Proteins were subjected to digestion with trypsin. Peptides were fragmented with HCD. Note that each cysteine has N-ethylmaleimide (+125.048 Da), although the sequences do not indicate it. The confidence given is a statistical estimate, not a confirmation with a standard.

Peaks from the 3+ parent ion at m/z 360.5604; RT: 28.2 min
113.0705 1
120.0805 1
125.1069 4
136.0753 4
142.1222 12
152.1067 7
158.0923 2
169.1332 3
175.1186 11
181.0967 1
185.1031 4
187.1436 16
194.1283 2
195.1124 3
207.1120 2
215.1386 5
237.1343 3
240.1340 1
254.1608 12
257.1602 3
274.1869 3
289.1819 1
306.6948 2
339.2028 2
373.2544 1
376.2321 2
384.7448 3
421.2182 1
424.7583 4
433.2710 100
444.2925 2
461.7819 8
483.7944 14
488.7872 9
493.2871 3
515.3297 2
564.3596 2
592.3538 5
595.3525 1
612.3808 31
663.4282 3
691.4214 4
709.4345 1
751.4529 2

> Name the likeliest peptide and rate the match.
LTPRPAAVVR (confidence 99%)

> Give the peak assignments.
175.1186 -> y1, 274.1869 -> y2, 373.2544 -> y3, 444.2925 -> y4, 515.3297 -> y5, 612.3808 -> y6, 306.6948 -> y6^2, 384.7448 -> y7^2, 433.2710 -> y8^2, 289.1819 -> y8^3, 483.7944 -> y9^2, 215.1386 -> b2, 158.0923 -> y1-NH3, 257.1602 -> y2-NH3, 595.3525 -> y6-NH3, 751.4529 -> y7-NH3, 376.2321 -> y7-NH3^2, 424.7583 -> y8-NH3^2, 187.1436 -> a2, 240.1340 -> int PAA, 254.1608 -> int PR, 339.2028 -> int PAAV, 493.2871 -> int PRPAA, 592.3538 -> int PRPAAV